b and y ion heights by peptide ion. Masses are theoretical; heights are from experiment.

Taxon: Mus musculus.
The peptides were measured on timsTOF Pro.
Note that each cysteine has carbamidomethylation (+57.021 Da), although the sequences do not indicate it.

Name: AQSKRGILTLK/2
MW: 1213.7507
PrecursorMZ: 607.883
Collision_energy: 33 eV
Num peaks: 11
361.245 87 y3
474.329 26 y4
571.331 69 b5
644.434 28 y6
741.437 66 b7
800.535 33 y7
854.521 29 b8
928.630 52 y8
955.568 27 b9
1015.662 100 y9
1068.652 25 b10

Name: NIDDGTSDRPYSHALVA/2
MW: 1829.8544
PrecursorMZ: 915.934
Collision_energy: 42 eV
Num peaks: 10
343.161 50 b3
458.188 82 b4
510.303 70 y5
515.210 78 b5
597.336 100 y6
818.316 55 b8
857.452 72 y8
974.417 68 b9
1013.553 64 y9
1071.470 50 b10

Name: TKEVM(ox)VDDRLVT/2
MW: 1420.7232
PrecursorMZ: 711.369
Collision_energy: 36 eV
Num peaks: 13
359.193 74 b3
458.261 49 b4
488.319 57 y4
603.346 44 y5
605.296 29 b5
704.365 46 b6
718.373 100 y6
817.441 58 y7
819.392 20 b7
934.419 48 b8
964.477 21 y8
1063.545 67 y9
1090.520 55 b9

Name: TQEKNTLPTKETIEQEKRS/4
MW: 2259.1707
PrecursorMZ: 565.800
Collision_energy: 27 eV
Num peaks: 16
351.674 79 b6²⁺
390.246 82 y3
408.217 100 b7²⁺
495.764 59 y8²⁺
519.289 97 y4
647.347 70 y5
674.857 74 y11²⁺
702.342 53 b6
723.383 82 y12²⁺
776.390 59 y6
779.925 52 y13²⁺
815.426 60 b7
871.452 42 b15²⁺
887.471 78 y15²⁺
889.474 30 y7
990.521 44 y8